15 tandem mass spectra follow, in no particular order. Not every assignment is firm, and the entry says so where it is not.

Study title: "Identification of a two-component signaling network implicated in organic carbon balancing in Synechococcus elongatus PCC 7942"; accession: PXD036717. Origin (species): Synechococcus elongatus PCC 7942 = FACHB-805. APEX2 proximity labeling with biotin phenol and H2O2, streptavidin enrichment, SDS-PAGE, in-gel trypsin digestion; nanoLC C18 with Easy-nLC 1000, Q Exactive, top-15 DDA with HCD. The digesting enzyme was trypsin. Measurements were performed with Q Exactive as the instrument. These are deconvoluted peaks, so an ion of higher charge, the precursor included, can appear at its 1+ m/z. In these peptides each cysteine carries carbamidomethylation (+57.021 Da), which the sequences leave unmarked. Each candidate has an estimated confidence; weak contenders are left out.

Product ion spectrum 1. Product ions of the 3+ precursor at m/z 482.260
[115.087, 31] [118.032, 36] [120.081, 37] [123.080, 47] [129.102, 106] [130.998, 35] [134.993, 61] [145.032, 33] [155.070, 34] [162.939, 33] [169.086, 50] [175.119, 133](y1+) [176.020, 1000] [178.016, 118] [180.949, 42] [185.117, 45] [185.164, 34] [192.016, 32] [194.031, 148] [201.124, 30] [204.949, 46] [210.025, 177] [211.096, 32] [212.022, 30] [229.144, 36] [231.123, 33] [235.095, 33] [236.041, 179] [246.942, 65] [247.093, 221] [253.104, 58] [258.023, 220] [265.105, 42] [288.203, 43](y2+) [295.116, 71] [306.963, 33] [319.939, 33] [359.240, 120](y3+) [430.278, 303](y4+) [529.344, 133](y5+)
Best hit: IKDLN(+0.98)DSEVAALR (prob. 75%) / anything else (prob. 25%)

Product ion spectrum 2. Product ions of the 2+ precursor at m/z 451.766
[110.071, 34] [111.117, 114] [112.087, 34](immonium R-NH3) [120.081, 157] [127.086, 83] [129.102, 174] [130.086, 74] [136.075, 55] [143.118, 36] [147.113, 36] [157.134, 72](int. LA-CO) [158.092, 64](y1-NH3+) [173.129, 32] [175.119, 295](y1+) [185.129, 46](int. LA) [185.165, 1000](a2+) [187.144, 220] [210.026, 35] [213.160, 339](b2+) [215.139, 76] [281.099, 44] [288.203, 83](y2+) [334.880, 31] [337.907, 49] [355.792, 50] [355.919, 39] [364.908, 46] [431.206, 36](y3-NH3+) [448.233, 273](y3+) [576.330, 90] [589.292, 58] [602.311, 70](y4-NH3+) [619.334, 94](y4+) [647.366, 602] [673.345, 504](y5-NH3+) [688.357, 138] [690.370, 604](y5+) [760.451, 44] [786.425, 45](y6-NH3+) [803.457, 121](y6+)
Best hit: VLAK(+43.01)CLR (prob. 90%)
Elemental formula: C38H71N13O10S | Explained intensity: 61% | From protein: Ribulose bisphosphate carboxylase large chain (cbbL, Q31NB3)

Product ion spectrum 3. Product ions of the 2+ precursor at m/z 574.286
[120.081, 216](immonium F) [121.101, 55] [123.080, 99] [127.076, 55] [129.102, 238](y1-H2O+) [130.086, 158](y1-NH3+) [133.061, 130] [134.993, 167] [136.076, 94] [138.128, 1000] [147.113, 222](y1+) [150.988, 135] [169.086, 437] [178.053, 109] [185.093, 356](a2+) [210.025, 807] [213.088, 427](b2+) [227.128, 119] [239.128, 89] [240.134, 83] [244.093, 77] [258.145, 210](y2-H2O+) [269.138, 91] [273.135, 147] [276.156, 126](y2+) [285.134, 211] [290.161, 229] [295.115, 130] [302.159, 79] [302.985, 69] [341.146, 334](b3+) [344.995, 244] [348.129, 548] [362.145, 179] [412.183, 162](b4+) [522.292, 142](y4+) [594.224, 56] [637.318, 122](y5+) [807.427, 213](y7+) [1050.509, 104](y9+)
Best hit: PDQAVDFVEK (prob. 99%)
Elemental formula: C51H78N12O18 | Explained intensity: 36% | From protein: Fructose-1,6-bisphosphate aldolase (cbbA, Q8VW88)

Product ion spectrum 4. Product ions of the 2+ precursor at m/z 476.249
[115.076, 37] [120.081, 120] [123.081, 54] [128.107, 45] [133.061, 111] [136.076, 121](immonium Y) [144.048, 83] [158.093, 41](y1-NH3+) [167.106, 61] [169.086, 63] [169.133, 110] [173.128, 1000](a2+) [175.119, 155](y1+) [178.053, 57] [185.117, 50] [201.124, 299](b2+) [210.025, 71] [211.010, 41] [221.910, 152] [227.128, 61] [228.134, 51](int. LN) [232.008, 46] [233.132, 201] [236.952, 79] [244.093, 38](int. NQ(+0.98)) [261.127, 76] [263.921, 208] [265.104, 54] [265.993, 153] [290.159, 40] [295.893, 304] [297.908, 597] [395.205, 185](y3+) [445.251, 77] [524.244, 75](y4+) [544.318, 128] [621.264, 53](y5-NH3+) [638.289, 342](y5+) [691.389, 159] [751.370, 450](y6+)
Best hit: SLLNQ(+0.98)GYR (prob. 98%)
Elemental formula: C41H66N12O14 | Explained intensity: 46%

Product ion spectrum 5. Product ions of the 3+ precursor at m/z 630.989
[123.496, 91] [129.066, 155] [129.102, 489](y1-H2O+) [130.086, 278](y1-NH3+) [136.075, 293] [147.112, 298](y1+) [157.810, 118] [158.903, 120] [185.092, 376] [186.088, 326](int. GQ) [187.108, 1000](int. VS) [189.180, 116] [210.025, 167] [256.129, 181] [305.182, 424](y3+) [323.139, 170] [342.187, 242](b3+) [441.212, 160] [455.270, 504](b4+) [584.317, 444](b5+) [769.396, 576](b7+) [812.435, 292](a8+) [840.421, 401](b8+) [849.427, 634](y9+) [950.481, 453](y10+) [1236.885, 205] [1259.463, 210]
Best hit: RGQIEGQATTN(+0.98)GTATVSAK (prob. 90%)
Elemental formula: C76H131N25O31 | Explained intensity: 73% | From protein: Elongation factor G (fusA, Q31PV4)

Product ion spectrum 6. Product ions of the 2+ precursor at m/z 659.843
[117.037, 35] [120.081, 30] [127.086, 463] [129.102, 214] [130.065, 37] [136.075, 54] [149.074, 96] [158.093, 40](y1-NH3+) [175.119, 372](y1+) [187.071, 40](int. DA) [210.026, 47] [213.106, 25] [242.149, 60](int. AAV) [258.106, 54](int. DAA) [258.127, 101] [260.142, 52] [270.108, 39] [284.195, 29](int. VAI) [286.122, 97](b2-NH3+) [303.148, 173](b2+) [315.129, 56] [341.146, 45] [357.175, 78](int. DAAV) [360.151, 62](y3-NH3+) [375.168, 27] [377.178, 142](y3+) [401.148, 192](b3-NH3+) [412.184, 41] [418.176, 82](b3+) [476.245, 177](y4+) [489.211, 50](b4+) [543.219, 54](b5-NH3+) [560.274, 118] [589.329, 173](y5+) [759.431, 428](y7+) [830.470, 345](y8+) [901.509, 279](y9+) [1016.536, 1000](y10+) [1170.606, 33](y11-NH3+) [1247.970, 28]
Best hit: MK(+43.01)DAAVAIVSDR (prob. 90%)
Elemental formula: C54H95N17O19S | Explained intensity: 72%

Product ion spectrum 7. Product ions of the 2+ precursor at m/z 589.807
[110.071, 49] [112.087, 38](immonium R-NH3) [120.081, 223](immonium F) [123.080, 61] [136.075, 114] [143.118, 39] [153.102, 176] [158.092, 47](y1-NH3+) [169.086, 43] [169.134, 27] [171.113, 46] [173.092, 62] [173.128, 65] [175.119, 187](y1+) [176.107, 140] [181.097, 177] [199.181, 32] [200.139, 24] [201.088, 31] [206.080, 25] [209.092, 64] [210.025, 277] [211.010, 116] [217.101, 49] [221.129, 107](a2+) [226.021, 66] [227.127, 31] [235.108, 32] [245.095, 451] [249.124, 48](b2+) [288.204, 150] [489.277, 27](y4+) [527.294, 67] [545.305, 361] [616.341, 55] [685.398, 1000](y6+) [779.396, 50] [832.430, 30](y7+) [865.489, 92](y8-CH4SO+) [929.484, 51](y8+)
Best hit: FTPM(+15.99)PVSVQR with an M+1 precursor (prob. 99%)
Elemental formula: C52H84N14O15S | Explained intensity: 39%

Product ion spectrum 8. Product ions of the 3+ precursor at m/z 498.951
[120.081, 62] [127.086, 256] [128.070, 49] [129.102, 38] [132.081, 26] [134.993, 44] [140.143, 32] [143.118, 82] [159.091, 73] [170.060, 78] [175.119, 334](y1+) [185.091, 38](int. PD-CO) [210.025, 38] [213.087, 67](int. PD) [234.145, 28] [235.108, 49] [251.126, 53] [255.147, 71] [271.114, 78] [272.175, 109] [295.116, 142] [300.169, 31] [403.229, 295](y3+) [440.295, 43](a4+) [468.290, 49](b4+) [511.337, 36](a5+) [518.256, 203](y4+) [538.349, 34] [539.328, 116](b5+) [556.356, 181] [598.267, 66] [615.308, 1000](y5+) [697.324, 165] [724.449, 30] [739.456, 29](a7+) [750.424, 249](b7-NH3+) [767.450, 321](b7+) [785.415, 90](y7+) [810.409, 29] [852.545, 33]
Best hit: RPTIAK(+43.01)GLPDLDR (prob. 90%)
Elemental formula: C64H111N21O20 | Explained intensity: 60%

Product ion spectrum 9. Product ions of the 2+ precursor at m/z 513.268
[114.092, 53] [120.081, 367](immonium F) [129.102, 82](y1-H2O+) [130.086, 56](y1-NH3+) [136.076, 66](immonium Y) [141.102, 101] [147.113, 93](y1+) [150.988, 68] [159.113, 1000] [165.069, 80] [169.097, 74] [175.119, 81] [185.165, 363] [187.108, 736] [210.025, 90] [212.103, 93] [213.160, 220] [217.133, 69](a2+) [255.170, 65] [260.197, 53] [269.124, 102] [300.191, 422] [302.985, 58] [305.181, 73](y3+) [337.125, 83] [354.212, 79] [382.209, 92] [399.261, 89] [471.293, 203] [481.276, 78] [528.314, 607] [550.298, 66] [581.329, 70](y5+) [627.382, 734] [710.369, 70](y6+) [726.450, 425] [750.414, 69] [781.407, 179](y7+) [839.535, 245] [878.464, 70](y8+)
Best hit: FPAQ(+0.98)YLSAK (prob. 95%)
Elemental formula: C49H72N10O14 | Explained intensity: 16% | From protein: Phycobilisome rod-core linker polypeptide (Synpcc7942_2030, Q31LK9)

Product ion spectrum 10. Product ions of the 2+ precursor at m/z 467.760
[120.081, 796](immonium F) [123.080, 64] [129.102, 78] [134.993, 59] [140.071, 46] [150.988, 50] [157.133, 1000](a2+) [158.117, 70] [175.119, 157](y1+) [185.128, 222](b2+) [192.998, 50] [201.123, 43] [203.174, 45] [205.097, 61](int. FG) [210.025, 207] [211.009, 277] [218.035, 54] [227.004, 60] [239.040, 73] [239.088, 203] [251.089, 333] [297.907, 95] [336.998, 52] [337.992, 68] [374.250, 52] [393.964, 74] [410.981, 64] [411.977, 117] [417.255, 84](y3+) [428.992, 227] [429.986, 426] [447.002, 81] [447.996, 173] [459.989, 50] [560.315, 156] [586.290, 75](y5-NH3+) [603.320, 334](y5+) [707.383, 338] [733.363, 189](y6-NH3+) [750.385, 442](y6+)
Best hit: AIFGEK(+43.01)AR (prob. 85%) / anything else (prob. 15%)
Elemental formula: C41H67N13O12 | Explained intensity: 48%

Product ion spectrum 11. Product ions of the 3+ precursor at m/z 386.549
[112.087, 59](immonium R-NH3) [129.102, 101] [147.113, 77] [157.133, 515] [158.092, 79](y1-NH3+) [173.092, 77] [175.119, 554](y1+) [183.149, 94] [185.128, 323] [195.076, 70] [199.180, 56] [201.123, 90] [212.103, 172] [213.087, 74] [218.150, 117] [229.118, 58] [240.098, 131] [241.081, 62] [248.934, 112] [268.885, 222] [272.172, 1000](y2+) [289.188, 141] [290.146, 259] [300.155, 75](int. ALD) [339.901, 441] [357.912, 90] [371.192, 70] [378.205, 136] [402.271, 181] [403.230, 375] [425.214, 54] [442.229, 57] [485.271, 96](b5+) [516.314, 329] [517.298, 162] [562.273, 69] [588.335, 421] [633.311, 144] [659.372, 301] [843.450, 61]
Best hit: KEAGVTALDPR with an M+1 precursor (prob. 45%) / anything else (prob. 55%)

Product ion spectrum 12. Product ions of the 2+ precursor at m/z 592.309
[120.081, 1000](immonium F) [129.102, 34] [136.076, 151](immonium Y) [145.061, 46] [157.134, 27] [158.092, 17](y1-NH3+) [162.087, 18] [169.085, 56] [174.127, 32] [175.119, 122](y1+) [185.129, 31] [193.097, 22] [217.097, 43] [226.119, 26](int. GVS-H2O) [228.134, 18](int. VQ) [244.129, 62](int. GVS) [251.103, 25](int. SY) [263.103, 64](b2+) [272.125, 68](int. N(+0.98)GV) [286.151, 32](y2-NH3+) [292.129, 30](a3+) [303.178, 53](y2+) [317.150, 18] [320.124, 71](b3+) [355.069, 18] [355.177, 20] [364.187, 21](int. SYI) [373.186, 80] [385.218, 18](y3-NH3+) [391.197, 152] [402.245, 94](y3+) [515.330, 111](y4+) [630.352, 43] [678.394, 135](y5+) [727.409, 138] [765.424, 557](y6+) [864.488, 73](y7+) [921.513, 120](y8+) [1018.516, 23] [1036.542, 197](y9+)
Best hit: FN(+0.98)GVSYIVQR (prob. 99%)
Elemental formula: C54H82N14O16 | Explained intensity: 79% | From protein: LL-diaminopimelate aminotransferase (dapL, Q31PY6)

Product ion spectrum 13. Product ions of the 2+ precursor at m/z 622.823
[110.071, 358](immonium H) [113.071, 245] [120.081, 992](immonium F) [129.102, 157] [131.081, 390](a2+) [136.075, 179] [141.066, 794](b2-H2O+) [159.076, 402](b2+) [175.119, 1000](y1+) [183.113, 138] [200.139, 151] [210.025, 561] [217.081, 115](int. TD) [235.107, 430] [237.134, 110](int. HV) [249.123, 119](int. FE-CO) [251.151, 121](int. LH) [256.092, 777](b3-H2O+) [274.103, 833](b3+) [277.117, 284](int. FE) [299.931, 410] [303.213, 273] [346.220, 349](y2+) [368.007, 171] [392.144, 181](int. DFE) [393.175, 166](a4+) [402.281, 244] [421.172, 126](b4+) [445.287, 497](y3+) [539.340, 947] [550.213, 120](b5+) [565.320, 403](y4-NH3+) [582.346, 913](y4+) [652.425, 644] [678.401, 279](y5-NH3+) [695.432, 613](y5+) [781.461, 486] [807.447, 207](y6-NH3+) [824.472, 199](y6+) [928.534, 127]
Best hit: GTDFELHVK(+43.01)R (prob. 90%)
Elemental formula: C54H85N17O17 | Explained intensity: 67% | From protein: Biotin carboxyl carrier protein of acetyl-CoA carboxylase (accB, Q54761)

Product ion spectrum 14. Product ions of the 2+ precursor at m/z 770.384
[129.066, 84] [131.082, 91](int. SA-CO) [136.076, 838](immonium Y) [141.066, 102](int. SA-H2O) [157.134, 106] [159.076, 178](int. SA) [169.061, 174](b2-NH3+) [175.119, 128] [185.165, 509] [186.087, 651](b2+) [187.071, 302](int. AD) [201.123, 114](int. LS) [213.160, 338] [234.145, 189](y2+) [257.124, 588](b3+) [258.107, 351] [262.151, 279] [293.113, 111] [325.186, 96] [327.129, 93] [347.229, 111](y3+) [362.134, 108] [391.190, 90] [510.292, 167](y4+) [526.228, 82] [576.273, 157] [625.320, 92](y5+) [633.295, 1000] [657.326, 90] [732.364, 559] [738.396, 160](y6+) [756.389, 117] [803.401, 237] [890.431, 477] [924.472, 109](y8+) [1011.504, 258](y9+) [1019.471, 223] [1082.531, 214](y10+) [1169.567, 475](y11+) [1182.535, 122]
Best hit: GQALSASADIDYLSK with an M+1 precursor (prob. 85%) / anything else (prob. 15%)
Elemental formula: C66H107N17O25 | Explained intensity: 47% | From protein: Phycobilisome rod-core linker polypeptide (Synpcc7942_2030, Q31LK9)

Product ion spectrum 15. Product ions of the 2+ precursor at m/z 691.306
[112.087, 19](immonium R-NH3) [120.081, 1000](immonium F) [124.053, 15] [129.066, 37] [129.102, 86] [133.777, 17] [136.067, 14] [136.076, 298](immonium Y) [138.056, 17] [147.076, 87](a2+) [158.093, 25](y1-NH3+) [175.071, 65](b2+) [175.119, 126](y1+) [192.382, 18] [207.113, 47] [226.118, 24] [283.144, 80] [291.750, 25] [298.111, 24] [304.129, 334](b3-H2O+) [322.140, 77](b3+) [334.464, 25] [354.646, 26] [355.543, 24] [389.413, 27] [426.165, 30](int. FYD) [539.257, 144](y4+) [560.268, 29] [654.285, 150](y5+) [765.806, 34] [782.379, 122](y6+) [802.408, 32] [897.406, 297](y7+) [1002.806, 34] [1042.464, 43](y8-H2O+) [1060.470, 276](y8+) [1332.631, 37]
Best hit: SSFYDKN(+0.98)SNYR (prob. 98%)
Elemental formula: C60H84N16O22 | Explained intensity: 82% | From protein: Phycobilisome rod-core linker polypeptide (Synpcc7942_2030, Q31LK9)